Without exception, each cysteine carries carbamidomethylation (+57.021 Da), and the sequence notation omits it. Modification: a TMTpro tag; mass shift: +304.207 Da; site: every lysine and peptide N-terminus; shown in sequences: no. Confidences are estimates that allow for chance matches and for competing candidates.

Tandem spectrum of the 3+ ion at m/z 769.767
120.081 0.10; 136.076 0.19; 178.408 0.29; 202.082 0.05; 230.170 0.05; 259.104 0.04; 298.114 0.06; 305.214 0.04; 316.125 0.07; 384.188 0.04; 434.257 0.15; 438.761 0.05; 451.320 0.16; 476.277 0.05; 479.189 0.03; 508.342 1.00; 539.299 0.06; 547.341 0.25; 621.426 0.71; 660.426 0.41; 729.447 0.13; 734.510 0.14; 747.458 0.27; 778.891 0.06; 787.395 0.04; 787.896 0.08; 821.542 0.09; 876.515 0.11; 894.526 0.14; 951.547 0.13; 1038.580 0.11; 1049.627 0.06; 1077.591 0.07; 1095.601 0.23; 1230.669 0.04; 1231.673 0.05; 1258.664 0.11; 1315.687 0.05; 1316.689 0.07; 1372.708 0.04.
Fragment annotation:
451.320 → y(1)
508.342 → y(2)
621.426 → y(3)
734.510 → y(4)
821.542 → y(5)
1049.627 → y(8)
434.257 → b(1)
547.341 → b(2)
660.426 → b(3)
747.458 → b(4)
894.526 → b(5)
951.547 → b(6)
1038.580 → b(7)
1095.601 → b(8)
1258.664 → b(9)
1315.687 → b(10)
1372.708 → b(11)
729.447 → b(4)-H2O
876.515 → b(5)-H2O
1077.591 → b(8)-H2O
1230.669 → a(9)
202.082 → internal NS
259.104 → internal GNS
316.125 → internal GGNS
120.081 → imm(F)
136.076 → imm(Y)
305.214 → intact tag
1231.673 → a(9) isotope
1316.689 → b(10) isotope
Assignment: EIISFGSGYGGNSLLGK (confident)
Modified residues: only the fixed ones
Chemical formula: C92[13C]14H169N21[15N]4O31
Explained intensity: 86%
Neutral mass: 2306.279 Da
Order not shown by the fragments: none

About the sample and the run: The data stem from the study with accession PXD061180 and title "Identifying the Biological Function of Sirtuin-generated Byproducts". Sample source (organism): Homo sapiens. Conditions of this sample: strain: HCT116; material: cell lysate; extract: soluble fraction after 48-58 °C heat gradient; multiplexed treatments: water control, O-acetyl-ADP-ribose, ADP-ribose, nicotinamide, NAD, AMP (1 mM each). Digestion: trypsin. Setup: Orbitrap Fusion Lumos, HCD.